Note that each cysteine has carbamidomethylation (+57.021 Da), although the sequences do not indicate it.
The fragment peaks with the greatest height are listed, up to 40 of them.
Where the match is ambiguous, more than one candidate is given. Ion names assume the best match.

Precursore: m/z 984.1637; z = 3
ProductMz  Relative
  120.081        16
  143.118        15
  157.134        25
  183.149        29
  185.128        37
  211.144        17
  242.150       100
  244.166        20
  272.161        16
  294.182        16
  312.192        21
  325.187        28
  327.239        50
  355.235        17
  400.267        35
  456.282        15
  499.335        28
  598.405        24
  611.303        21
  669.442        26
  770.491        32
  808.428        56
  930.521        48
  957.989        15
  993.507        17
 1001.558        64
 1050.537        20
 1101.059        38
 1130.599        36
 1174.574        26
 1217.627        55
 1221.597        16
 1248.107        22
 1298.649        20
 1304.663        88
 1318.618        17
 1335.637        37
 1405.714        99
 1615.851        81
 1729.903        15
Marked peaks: 244.166 = y2, 400.267 = y3, 499.335 = y4, 598.405 = y5, 669.442 = y6, 770.491 = y7, 930.521 = y8, 1001.558 = y9, 1130.599 = y10, 1217.627 = y11, 1304.663 = y12, 1405.714 = y13, 1615.851 = y15, 808.428 = y15++, 1729.903 = y16, 957.989 = y18++, 993.507 = y19++, 1050.537 = y20++, 1101.059 = y21++, 1174.574 = y22++, 1248.107 = y23++, 185.128 = b2, 242.150 = b3, 355.235 = b4, 456.282 = b5, 1221.597 = b12, 1335.637 = b13, 1318.618 = b13-NH3, 157.134 = a2, 327.239 = a4, 183.149 = int(PL-CO), 211.144 = int(PL), 272.161 = int(GLT), 294.182 = int(PLT-H2O), 312.192 = int(PLT), 325.187 = int(NPL), 120.081 = imm. F
Rank 1: LAGLTFM(ox)TNANANPLTSSEACTAVVRPK
Certainty: 99%
Mods: oxidation on M7; Mass error: +0.2 ppm; Share of listed intensity explained: 96%; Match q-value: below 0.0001; Precursor neutral mass: 2949.469 Da

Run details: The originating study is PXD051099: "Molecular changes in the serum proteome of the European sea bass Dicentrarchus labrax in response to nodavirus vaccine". Sample origin: Dicentrarchus labrax. Serum proteins run briefly into SDS-PAGE, excised as a single band, trypsin digested; peptides separated by reverse-phase nanoLC (Vanquish Neo) and analysed label-free on an Orbitrap Exploris 480. Enzyme used for proteolysis: trypsin. Data were collected on Orbitrap Exploris 480.